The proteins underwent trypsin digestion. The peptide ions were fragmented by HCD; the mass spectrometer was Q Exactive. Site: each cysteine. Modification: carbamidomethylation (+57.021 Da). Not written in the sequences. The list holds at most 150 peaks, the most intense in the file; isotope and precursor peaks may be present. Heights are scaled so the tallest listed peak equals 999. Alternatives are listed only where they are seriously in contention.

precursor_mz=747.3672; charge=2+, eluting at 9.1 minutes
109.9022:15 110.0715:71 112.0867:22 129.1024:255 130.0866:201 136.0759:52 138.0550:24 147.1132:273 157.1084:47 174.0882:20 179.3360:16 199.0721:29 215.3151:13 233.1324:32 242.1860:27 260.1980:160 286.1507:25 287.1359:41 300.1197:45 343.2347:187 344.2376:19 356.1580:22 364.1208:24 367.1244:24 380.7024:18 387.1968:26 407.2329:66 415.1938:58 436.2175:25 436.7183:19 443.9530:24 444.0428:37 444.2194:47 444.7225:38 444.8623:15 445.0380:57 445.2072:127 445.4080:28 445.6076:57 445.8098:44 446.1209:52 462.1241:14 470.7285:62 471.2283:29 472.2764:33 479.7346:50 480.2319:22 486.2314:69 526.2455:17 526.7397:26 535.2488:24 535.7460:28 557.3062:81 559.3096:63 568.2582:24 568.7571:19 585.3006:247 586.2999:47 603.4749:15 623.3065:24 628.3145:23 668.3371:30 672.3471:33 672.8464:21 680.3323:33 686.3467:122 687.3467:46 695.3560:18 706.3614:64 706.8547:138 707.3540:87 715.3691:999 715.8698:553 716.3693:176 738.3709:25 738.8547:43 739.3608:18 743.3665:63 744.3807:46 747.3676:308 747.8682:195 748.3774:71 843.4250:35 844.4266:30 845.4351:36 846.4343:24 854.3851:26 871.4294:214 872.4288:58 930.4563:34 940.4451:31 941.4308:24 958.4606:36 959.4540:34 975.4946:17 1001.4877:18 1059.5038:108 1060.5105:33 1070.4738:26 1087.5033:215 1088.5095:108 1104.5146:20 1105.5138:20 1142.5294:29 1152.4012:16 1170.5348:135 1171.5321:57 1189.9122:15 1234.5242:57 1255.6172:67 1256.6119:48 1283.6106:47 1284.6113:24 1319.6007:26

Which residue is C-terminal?
Lysine, K.

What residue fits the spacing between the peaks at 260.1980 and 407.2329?
The distance between the peaks is 147.0349, which fits the residue mass of methionine (M) with oxidation, 147.0354.

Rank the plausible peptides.
REEAVTGQSEM[+15.9949]LK
Assignment confidence: 0.99
Other possibilities: none

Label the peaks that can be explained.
[(715.3691, "prec-CH4SO^2"), (715.8698, "prec-CH4SO^2 M+1"), (747.3676, "prec^2"), (147.1132, "y1"), (129.1024, "y1-H2O"), (585.3006, "b5"), (1087.5033, "b10"), (871.4294, "b8"), (130.0866, "y1-NH3"), (747.8682, "prec^2 M+1"), (343.2347, "y3-CH4SO"), (716.3693, "prec-CH4SO^2 M+2"), (260.1980, "y2"), (1170.5348, "b11-CH4SO"), (686.3467, "b6"), (1059.5038, "a10"), (1088.5095, "b10 M+1"), (557.3062, "a5"), (486.2314, "b4"), (407.2329, "y3"), (743.3665, "b7"), (559.3096, "y5-CH4SO"), (470.7285, "b9-H2O^2"), (872.4288, "b8 M+1"), (415.1938, "b3"), (1171.5321, "b11-CH4SO M+1"), (479.7346, "b9^2"), (586.2999, "b5 M+1"), (687.3467, "b6 M+1"), (738.8547, "prec-NH3^2"), (287.1359, "int. TGQ"), (958.4606, "b9"), (845.4351, "y8-CH4SO"), (1060.5105, "a10 M+1"), (472.2764, "y4-CH4SO"), (940.4451, "b9-H2O"), (668.3371, "b6-H2O"), (471.2283, "b9-H2O^2 M+1"), (535.7460, "b10-NH3^2"), (242.1860, "y2-H2O"), (387.1968, "a3"), (1070.4738, "b10-NH3"), (436.2175, "b8^2"), (286.1507, "b2"), (846.4343, "y8-CH4SO M+1"), (623.3065, "y5"), (941.4308, "b9-NH3"), (535.2488, "b10-H2O^2"), (364.1208, "int. SEM[+15.9949]"), (480.2319, "b9^2 M+1"), (112.0867, "imm R-NH3"), (344.2376, "y3-CH4SO M+1"), (436.7183, "b8^2 M+1"), (739.3608, "prec-NH3^2 M+1")]

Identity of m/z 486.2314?
m/z 486.2314: b4, the first 4 residues (REEA), charge 1+.

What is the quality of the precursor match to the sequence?
Calculated m/z: 747.3669; error: +0.5 ppm.

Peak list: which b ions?
b2, b3, b4, b5, b6, b7, b8, b9 and b10.